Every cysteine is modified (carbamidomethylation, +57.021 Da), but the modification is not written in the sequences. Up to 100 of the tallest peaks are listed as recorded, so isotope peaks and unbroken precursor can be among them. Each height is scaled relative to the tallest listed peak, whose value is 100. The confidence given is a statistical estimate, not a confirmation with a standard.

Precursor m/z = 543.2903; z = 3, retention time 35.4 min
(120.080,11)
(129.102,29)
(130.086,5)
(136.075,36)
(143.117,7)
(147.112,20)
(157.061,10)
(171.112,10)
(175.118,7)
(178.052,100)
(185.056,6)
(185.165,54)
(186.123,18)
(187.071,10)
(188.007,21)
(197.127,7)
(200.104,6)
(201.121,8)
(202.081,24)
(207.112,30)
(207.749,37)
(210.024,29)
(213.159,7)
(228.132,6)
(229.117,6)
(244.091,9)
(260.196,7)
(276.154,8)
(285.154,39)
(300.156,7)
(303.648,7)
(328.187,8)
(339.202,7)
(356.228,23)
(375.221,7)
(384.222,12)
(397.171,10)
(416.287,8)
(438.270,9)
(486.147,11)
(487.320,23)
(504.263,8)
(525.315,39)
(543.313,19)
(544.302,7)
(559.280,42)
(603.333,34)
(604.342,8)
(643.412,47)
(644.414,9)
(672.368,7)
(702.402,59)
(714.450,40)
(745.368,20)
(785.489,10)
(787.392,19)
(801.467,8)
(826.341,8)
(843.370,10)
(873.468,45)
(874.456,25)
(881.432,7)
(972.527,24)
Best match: SNFGHTQAAAGVAGVIK [confident, 99%]
Monoisotopic mass: 1626.8478 Da | Matched intensity: 25% | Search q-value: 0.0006 | Protein match: 6-deoxyerythronolide-B synthase (RAM_03175, A0A9R0NRA2) | Residues: 370-386 | Observed mass: 1626.849 Da
Assignments:
147.112  y1
260.196  y2
416.287  y4
487.320  y5
643.412  y7
714.450  y8
785.489  y9
202.081  b2
843.370  b8
129.102  y1-H2O
130.086  y1-NH3
603.333  y13-NH3^2
185.056  b2-NH3
826.341  b8-NH3
200.104  int. AAG
228.132  int. AGV
120.080  imm. F
644.414  y7 iso1
Likely also present: LGNVVVEVEK (2+), giving b2 171.112, y2 276.154, b3 285.154, y3 375.221, b4 384.222, y4 504.263, y6 702.402, y7 801.467, y9 972.527

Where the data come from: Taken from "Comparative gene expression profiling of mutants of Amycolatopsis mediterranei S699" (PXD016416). Sample from Amycolatopsis mediterranei S699. The sample: material: cells. Digestion of the proteins employed trypsin. Spectra from Q Exactive.